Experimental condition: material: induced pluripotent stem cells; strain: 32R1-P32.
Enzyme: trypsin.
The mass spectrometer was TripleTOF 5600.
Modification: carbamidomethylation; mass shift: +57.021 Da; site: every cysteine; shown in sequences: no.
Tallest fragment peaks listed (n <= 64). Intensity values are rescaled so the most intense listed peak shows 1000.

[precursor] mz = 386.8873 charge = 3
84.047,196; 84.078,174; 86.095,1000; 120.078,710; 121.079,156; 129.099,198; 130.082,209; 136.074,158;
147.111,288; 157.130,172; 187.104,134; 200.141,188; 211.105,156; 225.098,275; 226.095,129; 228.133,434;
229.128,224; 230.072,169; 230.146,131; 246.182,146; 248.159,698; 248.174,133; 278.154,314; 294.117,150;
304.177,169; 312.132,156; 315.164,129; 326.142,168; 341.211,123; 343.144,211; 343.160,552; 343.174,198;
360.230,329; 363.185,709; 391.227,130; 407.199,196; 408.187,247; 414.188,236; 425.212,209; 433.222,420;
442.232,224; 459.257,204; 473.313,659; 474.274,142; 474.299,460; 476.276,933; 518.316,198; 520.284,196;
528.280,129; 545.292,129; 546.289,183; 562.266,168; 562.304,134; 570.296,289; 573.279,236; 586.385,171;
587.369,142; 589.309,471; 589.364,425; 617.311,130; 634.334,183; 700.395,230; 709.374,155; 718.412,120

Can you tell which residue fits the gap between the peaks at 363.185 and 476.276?
The match is leucine or isoleucine (L/I): gap 113.091, residue mass 113.084.

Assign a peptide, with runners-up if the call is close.
1. NLDVQLLDTK	probable, 90%

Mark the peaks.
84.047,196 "n/a"; 84.078,174 "n/a"; 86.095,1000 "Imm-L/I"; 120.078,710 "n/a"; 121.079,156 "n/a"; 129.099,198 "n/a"; 130.082,209 "n/a"; 136.074,158 "n/a";
147.111,288 "y1"; 157.130,172 "n/a"; 187.104,134 "n/a"; 200.141,188 "a2"; 211.105,156 "b2-NH3"; 225.098,275 "n/a"; 226.095,129 "n/a"; 228.133,434 "b2";
229.128,224 "n/a"; 230.072,169 "n/a"; 230.146,131 "y2-H2O"; 246.182,146 "n/a"; 248.159,698 "y2"; 248.174,133 "n/a"; 278.154,314 "n/a"; 294.117,150 "n/a";
304.177,169 "n/a"; 312.132,156 "n/a"; 315.164,129 "a3"; 326.142,168 "n/a"; 341.211,123 "n/a"; 343.144,211 "n/a"; 343.160,552 "b3"; 343.174,198 "n/a";
360.230,329 "n/a"; 363.185,709 "y3"; 391.227,130 "n/a"; 407.199,196 "n/a"; 408.187,247 "n/a"; 414.188,236 "n/a"; 425.212,209 "n/a"; 433.222,420 "n/a";
442.232,224 "b4"; 459.257,204 "n/a"; 473.313,659 "n/a"; 474.274,142 "n/a"; 474.299,460 "n/a"; 476.276,933 "y4"; 518.316,198 "n/a"; 520.284,196 "n/a";
528.280,129 "n/a"; 545.292,129 "n/a"; 546.289,183 "n/a"; 562.266,168 "n/a"; 562.304,134 "n/a"; 570.296,289 "b5"; 573.279,236 "n/a"; 586.385,171 "n/a";
587.369,142 "n/a"; 589.309,471 "n/a"; 589.364,425 "y5"; 617.311,130 "n/a"; 634.334,183 "n/a"; 700.395,230 "y6-NH3"; 709.374,155 "n/a"; 718.412,120 "n/a"